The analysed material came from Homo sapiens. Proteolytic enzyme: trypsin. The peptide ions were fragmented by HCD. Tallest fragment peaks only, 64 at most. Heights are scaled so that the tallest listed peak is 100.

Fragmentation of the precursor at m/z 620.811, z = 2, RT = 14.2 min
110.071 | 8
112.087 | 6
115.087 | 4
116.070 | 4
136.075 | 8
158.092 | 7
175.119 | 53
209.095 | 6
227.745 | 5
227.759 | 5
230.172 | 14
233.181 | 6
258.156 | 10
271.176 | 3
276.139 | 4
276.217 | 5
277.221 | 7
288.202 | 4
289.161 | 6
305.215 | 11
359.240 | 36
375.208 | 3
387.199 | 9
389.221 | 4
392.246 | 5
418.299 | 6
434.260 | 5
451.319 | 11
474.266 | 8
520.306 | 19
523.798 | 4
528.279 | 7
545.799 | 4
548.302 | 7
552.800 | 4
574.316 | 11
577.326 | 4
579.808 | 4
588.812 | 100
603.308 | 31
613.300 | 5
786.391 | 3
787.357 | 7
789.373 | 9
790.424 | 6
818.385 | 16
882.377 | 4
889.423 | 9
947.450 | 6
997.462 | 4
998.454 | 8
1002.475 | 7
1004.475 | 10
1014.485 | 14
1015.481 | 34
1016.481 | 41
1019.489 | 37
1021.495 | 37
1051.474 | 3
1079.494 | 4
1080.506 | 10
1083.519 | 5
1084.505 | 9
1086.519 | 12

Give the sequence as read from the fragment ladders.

Precursor m/z = 620.811, charge = 2+, neutral mass = 1239.607 Da.

y series, read from the C-terminus, starting from water plus a proton (19.018):
y1 175.119: +156.101 = R
y2 288.202: +113.083 = L/I
y3 359.240: +71.038 = A
y4 474.266: +115.026 = D
y5 603.308: +129.042 = E
y ion 789.373: +186.065 = perhaps W, or A + D, or E + G (order unknown)
Gap from the last y ion to MH+: 451.24 = M(+15.99) with the terminal +304.21

The steps fix (tmtpro)-M(ox)[gap 186.065]EDALR, where a mass stands for residues that they leave open. Leu and Ile weigh the same, so both are written L.

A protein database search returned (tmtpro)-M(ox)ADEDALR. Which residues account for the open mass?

186.065 Da is AD, whose residues add up to 186.064.
Its calculated mass is 1239.609 Da, and the precursor gives 1239.607.

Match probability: 99%
Fragment annotation: 175.119 is y1+ | 288.202 is y2+ | 359.240 is y3+ | 474.266 is y4+ | 603.308 is y5+ | 789.373 is y7+ | 882.377 is b5+ | 158.092 is y1-NH3+ | 271.176 is y2-NH3+ | 574.316 is b3-CH4SO+ | 818.385 is b5-CH4SO+ | 889.423 is b6-CH4SO+ | 588.812 is prec-CH4SO++ | 112.087 is R-NH3 immonium | 305.215 is intact tag